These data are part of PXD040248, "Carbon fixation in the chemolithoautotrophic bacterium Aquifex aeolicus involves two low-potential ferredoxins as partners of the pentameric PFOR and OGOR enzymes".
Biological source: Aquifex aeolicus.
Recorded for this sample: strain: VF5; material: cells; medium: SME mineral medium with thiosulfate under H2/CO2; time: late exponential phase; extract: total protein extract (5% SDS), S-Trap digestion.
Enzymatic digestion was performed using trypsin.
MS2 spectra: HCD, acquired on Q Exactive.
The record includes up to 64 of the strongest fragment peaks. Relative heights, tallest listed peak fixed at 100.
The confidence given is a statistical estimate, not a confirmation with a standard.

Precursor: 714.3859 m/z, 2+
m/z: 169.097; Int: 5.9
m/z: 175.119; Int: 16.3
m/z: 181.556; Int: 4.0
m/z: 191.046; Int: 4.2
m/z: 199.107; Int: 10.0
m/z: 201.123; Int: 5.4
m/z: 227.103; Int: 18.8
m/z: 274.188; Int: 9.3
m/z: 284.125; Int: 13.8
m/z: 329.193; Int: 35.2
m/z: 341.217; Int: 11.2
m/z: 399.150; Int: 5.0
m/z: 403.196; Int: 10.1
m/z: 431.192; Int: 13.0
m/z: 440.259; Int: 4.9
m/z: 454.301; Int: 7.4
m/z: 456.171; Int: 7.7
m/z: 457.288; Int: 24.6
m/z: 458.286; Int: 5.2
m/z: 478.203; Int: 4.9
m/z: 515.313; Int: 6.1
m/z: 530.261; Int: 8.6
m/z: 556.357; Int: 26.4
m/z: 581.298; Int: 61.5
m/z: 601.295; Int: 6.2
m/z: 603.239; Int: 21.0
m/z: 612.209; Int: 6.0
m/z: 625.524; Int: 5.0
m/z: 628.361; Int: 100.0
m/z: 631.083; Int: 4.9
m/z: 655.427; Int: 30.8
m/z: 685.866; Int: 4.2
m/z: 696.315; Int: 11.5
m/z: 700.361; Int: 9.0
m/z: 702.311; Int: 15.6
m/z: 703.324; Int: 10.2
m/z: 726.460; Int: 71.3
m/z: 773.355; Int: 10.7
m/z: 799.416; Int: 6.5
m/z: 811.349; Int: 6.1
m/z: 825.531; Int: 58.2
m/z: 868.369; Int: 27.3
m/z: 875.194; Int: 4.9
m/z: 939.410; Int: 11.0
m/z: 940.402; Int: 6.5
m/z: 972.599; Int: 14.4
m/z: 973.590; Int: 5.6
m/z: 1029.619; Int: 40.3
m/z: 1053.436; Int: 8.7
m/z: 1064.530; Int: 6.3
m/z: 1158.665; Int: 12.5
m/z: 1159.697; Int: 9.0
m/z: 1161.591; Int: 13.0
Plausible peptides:
#1 GDPEGFVAVVKPGR (confident)
Chemical formula: C64H102N18O19
Precursor error: +0.3 ppm
Cleavages seen: 11 of 13
Source protein: Large ribosomal subunit protein uL16 (rplP, O66438)
Location: 89-102
Taxon: Aquifex aeolicus
Observed mass: 1426.757 Da
Peak annotations:
m/z: 169.097; Int: 5.9 (n/a)
m/z: 175.119; Int: 16.3 (y1)
m/z: 181.556; Int: 4.0 (n/a)
m/z: 191.046; Int: 4.2 (n/a)
m/z: 199.107; Int: 10.0 (int. PE-28)
m/z: 201.123; Int: 5.4 (n/a)
m/z: 227.103; Int: 18.8 (int. PE)
m/z: 274.188; Int: 9.3 (n/a)
m/z: 284.125; Int: 13.8 (int. PEG)
m/z: 329.193; Int: 35.2 (y3)
m/z: 341.217; Int: 11.2 (n/a)
m/z: 399.150; Int: 5.0 (b4)
m/z: 403.196; Int: 10.1 (n/a)
m/z: 431.192; Int: 13.0 (int. PEGF)
m/z: 440.259; Int: 4.9 (y4-17)
m/z: 454.301; Int: 7.4 (n/a)
m/z: 456.171; Int: 7.7 (b5)
m/z: 457.288; Int: 24.6 (y4)
m/z: 458.286; Int: 5.2 (n/a)
m/z: 478.203; Int: 4.9 (n/a)
m/z: 515.313; Int: 6.1 (y10^2)
m/z: 530.261; Int: 8.6 (int. PEGFV)
m/z: 556.357; Int: 26.4 (y5)
m/z: 581.298; Int: 61.5 (n/a)
m/z: 601.295; Int: 6.2 (int. PEGFVA)
m/z: 603.239; Int: 21.0 (b6)
m/z: 612.209; Int: 6.0 (n/a)
m/z: 625.524; Int: 5.0 (n/a)
m/z: 628.361; Int: 100.0 (y12^2)
m/z: 631.083; Int: 4.9 (n/a)
m/z: 655.427; Int: 30.8 (y6)
m/z: 685.866; Int: 4.2 (n/a)
m/z: 696.315; Int: 11.5 (n/a)
m/z: 700.361; Int: 9.0 (n/a)
m/z: 702.311; Int: 15.6 (b7)
m/z: 703.324; Int: 10.2 (n/a)
m/z: 726.460; Int: 71.3 (y7)
m/z: 773.355; Int: 10.7 (b8)
m/z: 799.416; Int: 6.5 (n/a)
m/z: 811.349; Int: 6.1 (n/a)
m/z: 825.531; Int: 58.2 (y8)
m/z: 868.369; Int: 27.3 (n/a)
m/z: 875.194; Int: 4.9 (n/a)
m/z: 939.410; Int: 11.0 (n/a)
m/z: 940.402; Int: 6.5 (n/a)
m/z: 972.599; Int: 14.4 (y9)
m/z: 973.590; Int: 5.6 (n/a)
m/z: 1029.619; Int: 40.3 (y10)
m/z: 1053.436; Int: 8.7 (n/a)
m/z: 1064.530; Int: 6.3 (n/a)
m/z: 1158.665; Int: 12.5 (y11)
m/z: 1159.697; Int: 9.0 (n/a)
m/z: 1161.591; Int: 13.0 (n/a)